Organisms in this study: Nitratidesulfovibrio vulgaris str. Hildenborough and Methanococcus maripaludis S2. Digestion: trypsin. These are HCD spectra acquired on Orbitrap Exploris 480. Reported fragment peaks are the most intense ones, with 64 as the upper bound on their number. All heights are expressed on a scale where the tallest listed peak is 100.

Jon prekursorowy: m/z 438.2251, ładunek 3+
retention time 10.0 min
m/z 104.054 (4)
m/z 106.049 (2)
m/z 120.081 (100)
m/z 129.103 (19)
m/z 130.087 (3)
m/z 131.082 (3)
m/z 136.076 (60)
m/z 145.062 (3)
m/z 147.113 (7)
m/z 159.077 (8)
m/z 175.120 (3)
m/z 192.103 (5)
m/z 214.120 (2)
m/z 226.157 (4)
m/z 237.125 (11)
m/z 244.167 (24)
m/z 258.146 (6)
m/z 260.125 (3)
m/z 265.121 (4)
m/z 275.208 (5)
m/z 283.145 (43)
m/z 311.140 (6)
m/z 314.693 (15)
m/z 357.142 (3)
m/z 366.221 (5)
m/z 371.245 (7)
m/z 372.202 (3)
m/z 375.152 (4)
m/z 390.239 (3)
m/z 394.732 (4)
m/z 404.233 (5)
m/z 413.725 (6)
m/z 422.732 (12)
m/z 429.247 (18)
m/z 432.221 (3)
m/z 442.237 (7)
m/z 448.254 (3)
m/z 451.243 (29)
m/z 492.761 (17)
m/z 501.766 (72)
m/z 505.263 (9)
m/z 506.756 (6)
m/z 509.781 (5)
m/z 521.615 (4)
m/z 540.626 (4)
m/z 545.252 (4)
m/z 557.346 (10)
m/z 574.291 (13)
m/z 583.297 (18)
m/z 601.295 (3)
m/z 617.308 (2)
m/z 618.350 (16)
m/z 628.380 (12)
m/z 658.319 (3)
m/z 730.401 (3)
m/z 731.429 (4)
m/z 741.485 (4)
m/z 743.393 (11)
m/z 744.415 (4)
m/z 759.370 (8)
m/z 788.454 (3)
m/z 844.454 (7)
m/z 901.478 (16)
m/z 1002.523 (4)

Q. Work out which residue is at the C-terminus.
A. Lysine, K.

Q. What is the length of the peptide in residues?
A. The peptide is 12 residues long.

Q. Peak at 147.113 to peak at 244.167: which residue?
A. Gap of 97.054 observed, consistent with residue mass 97.053 for proline (P).

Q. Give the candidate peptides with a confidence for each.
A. FYTGTDAKGQPK, probability 0.99

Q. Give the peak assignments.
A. 147.113 y1, 244.167 y2, 429.247 y4, 557.346 y5, 628.380 y6, 314.693 y6^2+, 844.454 y8, 422.732 y8^2+, 901.478 y9, 451.243 y9^2+, 1002.523 y10, 501.766 y10^2+, 583.297 y11^2+, 311.140 b2, 129.103 y1-18, 130.087 y1-17, 226.157 y2-18, 413.725 y8-18^2+, 442.237 y9-18^2+, 492.761 y10-18^2+, 574.291 y11-18^2+, 283.145 a2, 432.221 precursor-18^3+, 131.082 int TG-28, 159.077 int TG, 237.125 int YT-28, 260.125 int TGT, 265.121 int YT, 375.152 int TGTD, 120.081 Imm-F, 136.076 Imm-Y

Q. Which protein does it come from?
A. Oligopeptide/dipeptide ABC transporter, periplasmic oligopeptide/dipeptide-binding protein (DVU_0169, Q72FP4, Nitratidesulfovibrio vulgaris), residues 164 to 175.

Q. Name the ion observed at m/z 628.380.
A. What appears at m/z 628.380 is y6, namely the last 6 residues (AKGQPK), charge 1+.

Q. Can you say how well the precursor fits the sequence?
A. The deviation from the calculated m/z of 438.2226 is +5.7 ppm.